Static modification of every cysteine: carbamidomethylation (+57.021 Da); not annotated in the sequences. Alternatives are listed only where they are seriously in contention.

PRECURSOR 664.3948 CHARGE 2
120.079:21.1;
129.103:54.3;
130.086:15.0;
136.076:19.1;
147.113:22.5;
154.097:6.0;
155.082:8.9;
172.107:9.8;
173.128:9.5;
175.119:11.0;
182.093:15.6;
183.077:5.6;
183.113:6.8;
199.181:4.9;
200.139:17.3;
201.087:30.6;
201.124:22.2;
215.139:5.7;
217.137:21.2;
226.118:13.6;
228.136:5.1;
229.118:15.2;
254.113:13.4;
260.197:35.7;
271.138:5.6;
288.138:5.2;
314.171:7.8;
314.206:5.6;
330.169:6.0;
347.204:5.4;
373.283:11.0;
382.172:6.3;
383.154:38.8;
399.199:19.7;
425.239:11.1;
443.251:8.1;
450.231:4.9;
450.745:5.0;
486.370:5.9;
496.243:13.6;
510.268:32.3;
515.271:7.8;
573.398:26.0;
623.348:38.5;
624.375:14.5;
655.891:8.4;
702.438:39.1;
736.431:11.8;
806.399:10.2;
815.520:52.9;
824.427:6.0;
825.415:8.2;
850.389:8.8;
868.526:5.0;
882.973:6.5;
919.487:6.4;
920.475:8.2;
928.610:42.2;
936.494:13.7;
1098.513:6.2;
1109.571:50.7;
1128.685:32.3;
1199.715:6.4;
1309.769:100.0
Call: QAAELLESIILK
Probability correct: 99%
Also possible: none close
Theoretical neutral mass: 1326.7759 Da | Backbone bonds with an ion: 11 of 11 | Protein: High molecular weight rhoptry protein 2 (RhopH2, C0H571) | Location: 953-964 | Organism: Plasmodium falciparum | Residues the ladder does not order: none
Peaks accounted for:
| m/z | ion |
|---|---|
| 129.103 | y1-H2O |
| 130.086 | y1-NH3 |
| 147.113 | y1 |
| 172.107 | a2 |
| 182.093 | b2-H2O |
| 183.077 | b2-NH3 |
| 254.113 | b3-NH3 |
| 260.197 | y2 |
| 271.138 | b3 |
| 314.171 | internal AEL |
| 314.206 | internal SII |
| 373.283 | y3 |
| 382.172 | b4-H2O |
| 383.154 | b4-NH3 |
| 443.251 | internal LLES |
| 486.370 | y4 |
| 496.243 | b5-NH3 |
| 573.398 | y5 |
| 655.891 | precursor-NH3++ |
| 702.438 | y6 |
| 815.520 | y7 |
| 824.427 | b8-H2O |
| 825.415 | b8-NH3 |
| 928.610 | y8 |
| 1128.685 | y10 |
| 1199.715 | y11 |

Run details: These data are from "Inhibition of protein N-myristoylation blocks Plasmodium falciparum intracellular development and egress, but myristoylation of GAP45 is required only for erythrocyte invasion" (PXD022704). Organism of origin: Plasmodium falciparum 3D7. Experimental condition: strain: 3D7; material: schizont-stage parasites (saponin-lysed infected erythrocytes); treatment: vehicle (DMSO); time: 11 hours labelling, 34 to 45 hours post-invasion; medium: RPMI 1640 with Albumax II; extract: YnMyr-labelled proteins, neutravidin enriched. Digestion of the proteins employed trypsin. Source instrument: Q Exactive.